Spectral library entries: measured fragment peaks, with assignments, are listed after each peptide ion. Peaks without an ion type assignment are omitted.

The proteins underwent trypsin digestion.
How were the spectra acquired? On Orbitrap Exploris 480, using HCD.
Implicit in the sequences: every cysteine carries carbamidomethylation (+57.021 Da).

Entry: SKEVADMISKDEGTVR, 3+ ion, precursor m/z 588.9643
175.119/504 = y(1)
216.134/502 = b(2)
286.140/184 = int VAD
345.176/190 = b(3)
432.258/147 = y(4)
446.229/157 = y(8)++
568.294/208 = y(10)++
625.807/149 = y(11)++
661.324/381 = y(12)++
676.327/458 = y(6)
710.860/340 = y(13)++
766.379/186 = y(14)-H2O++
804.421/248 = y(7)
891.452/999 = y(8)
1004.537/290 = y(9)
1321.645/132 = y(12)
Chance of being right: 99%

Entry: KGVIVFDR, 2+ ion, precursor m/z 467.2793
120.081/999 = imm(F)
158.093/55 = y(1)-NH3
175.119/417 = y(1)
186.124/46 = b(2)
536.281/108 = y(4)
649.367/132 = y(5)
748.435/67 = y(6)
805.456/290 = y(7)
Chance of being right: 99%

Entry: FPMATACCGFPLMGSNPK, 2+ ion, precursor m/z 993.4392
120.081/445 = imm(F)
129.102/162 = y(1)-H2O
147.113/167 = y(1)
217.133/413 = a(2)
229.099/229 = int PM
244.165/566 = y(2)
245.128/454 = b(2)
300.138/404 = int PMA
376.169/181 = b(3)
447.205/256 = b(4)
502.261/390 = y(5)
600.280/171 = int PLMGSN
633.303/270 = y(6)
843.439/999 = y(8)
1047.528/264 = y(10)
1207.556/293 = y(11)
1367.589/405 = y(12)
1438.630/327 = y(13)
1539.675/299 = y(14)
1540.680/310 = y(14) 13C
Chance of being right: 99%

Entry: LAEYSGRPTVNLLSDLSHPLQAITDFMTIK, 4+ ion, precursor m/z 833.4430
120.081/357 = imm(F)
129.102/166 = y(1)-H2O
130.086/119 = y(1)-NH3
136.076/238 = imm(Y)
147.113/258 = y(1)
157.134/999 = a(2)
185.129/980 = b(2)
201.087/125 = int AE
260.197/146 = y(2)
314.170/301 = b(3)
361.244/148 = y(3)
594.805/157 = b(11)++
639.356/192 = y(5)
689.377/100 = y(12)++
757.909/95 = y(13)++
855.428/165 = y(7)
952.177/159 = y(26)+++
958.990/315 = y(17)++
968.511/100 = y(8)
1006.532/197 = y(27)+++
1015.540/160 = y(18)++
1039.547/149 = y(9)
1049.553/256 = y(28)+++
1073.229/113 = y(29)+++
1073.563/344 = b(20)-H2O++
1167.609/115 = y(10)
1188.605/217 = b(11)
1377.746/731 = y(12)
Chance of being right: 99%

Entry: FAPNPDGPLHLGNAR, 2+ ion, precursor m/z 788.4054
120.081/130 = imm(F)
175.119/86 = y(1)
184.108/166 = int PN-CO
191.118/108 = a(2)
212.103/634 = int PN
327.132/65 = int NPD
417.221/173 = y(4)
424.182/94 = int PNPD
467.765/320 = y(9)++
530.306/150 = y(5)
564.799/114 = y(11)-H2O++
573.804/999 = y(11)++
622.313/63 = y(12)-NH3++
630.825/172 = y(12)++
667.362/151 = y(6)
670.840/102 = y(13)-NH3++
679.352/533 = y(13)++
714.871/73 = y(14)++
877.499/152 = y(8)
934.521/572 = y(9)
1049.545/114 = y(10)
1146.599/786 = y(11)
1260.643/108 = y(12)
1357.697/111 = y(13)
Chance of being right: 99%

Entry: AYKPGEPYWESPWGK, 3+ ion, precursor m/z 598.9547
129.102/715 = y(1)-H2O
136.076/590 = imm(Y)
147.113/109 = y(1)
159.092/999 = imm(W)
204.134/287 = y(2)
207.113/456 = a(2)
233.128/217 = int PY-CO
235.108/119 = b(2)
261.124/132 = int PY
284.123/289 = int PGE
372.190/101 = b(7)++
381.177/102 = int PGEP
390.215/129 = y(3)
412.220/170 = int KPGE
487.266/514 = y(4)
574.298/398 = y(5)
646.319/331 = b(6)
703.341/417 = y(6)
772.368/124 = y(13)-NH3++
889.419/402 = y(7)
906.434/183 = b(8)
Chance of being right: 99%